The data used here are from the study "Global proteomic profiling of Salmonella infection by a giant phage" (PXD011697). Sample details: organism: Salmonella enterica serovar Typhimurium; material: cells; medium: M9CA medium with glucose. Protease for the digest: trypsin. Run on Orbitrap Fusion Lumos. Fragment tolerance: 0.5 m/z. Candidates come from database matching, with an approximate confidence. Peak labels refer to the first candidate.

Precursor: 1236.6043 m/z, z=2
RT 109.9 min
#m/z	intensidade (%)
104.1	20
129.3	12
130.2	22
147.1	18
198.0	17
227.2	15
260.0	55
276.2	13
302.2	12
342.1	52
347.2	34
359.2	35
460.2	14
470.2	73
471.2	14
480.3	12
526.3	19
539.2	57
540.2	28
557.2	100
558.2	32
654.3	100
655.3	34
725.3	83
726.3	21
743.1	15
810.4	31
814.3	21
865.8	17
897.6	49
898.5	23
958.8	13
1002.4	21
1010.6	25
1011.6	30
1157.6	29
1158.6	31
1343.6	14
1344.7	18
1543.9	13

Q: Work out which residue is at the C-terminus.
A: That is lysine (K).

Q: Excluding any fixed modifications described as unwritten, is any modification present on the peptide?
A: Yes, it is modified: cyclisation to pyroglutamate on the N-terminus.

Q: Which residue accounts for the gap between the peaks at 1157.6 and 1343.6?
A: Between the peaks lies a gap of 186.0, matching tryptophan (W), for which the residue mass is 186.1.

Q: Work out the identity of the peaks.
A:
147.1,y1 +K
276.2,y2 +E
347.2,y3 +A
460.2,y4 +L
654.3,y6 +PP
810.4,y7 +R
897.6,y8 +S
1010.6,y9 +L
1157.6,y10 +F
1343.6,y11 +W
1543.9,y13 +AE
865.8,y15 2+ +AD
1002.4,y17 2+ +SW
342.1,b3 +[Gln->pyro-Glu]-QVM
470.2,b4 +Q
743.1,b6 +SW
814.3,b7 +A
539.2,b5-H2O
725.3,b6-H2O
557.2,b5 or y5
958.8,y16 2+ or b16 2+
104.1,imm M
471.2,b4 isotope
540.2,b5-H2O isotope
655.3,y6 isotope
898.5,y8 isotope

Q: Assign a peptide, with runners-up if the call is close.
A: [Gln->pyro-Glu]-QVMQSWADAEWFLSRPPLAEK
Confidence: near certain
Other possibilities: none in contention

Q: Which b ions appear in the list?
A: b3, b4, b6 and b7.

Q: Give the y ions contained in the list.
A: y1, y2, y3, y4, y6, y7, y8, y9, y10, y11, y13, y15 and y17.

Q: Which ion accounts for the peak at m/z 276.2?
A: The peak at m/z 276.2 comes from y2, that is, the last 2 residues (EK), charge 1+.

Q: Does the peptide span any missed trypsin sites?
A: None were missed.